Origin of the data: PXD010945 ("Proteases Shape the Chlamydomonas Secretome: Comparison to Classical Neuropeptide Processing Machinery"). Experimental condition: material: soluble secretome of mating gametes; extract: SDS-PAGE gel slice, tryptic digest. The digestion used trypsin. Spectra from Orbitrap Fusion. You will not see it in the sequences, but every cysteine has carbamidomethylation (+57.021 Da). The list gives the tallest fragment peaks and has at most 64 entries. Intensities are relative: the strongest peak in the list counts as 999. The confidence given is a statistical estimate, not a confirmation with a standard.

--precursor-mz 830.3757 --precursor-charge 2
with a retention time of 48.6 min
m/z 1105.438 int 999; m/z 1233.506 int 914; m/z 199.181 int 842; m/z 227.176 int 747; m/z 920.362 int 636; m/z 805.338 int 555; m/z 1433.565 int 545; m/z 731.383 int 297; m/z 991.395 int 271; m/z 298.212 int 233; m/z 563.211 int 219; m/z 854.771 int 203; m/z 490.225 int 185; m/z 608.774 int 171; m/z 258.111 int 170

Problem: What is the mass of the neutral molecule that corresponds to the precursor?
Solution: The neutral mass is 1658.737 Da, from (m/z − 1.00728) × 2.

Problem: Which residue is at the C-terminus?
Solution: R, that is, arginine.

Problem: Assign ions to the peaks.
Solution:
ion	m/z
y4	490.225
y7	805.338
y8	920.362
y9	991.395
y10	1105.438
y12	1233.506
y14	1433.565
b2	227.176
b3	298.212
a2	199.181
internal AEG	258.111

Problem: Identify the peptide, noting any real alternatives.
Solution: LLAEGANADEADEEGR [confident]

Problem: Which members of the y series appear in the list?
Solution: y4, y7, y8, y9, y10, y12 and y14.

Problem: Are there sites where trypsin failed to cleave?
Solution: Missed cleavages: none.

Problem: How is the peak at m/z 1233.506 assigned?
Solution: The m/z 1233.506 peak is y12, meaning the last 12 residues (GANADEADEEGR), charge 1+.

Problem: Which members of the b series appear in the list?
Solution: b2 and b3.